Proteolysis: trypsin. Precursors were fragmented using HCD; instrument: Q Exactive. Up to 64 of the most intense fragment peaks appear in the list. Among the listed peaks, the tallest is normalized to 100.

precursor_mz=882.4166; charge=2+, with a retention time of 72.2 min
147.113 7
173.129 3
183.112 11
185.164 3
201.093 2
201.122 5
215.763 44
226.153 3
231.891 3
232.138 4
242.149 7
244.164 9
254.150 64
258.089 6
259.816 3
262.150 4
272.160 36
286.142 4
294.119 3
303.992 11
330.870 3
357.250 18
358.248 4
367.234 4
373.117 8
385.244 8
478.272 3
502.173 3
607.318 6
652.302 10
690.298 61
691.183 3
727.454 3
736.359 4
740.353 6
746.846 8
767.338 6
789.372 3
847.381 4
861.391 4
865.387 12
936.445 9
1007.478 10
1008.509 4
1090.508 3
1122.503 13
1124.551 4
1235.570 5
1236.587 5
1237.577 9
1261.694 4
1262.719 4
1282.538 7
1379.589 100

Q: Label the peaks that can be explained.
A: 173.129 is a2 | 183.112 is b2-18 | 201.122 is b2 | 232.138 is y2 | 244.164 is a3 | 254.150 is b3-18 | 258.089 is int(PC[+57.0215]) | 272.160 is b3 | 357.250 is a4 | 367.234 is b4-18 | 373.117 is int(PC[+57.0215]D) | 385.244 is b4 | 478.272 is y4 | 607.318 is y5 | 690.298 is y12^2 | 736.359 is y6 | 746.846 is y13^2 | 847.381 is y7-18 | 936.445 is y8 | 1007.478 is y9 | 1122.503 is y10 | 1282.538 is y11 | 1379.589 is y12

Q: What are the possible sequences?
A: LSALPC[+57.0215]DAAEEEFVGR
Assignment confidence: high
Next best: none

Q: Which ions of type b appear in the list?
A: b2, b3 and b4.

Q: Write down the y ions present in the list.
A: y2, y4, y5, y6, y8, y9, y10, y11, y12 and y13.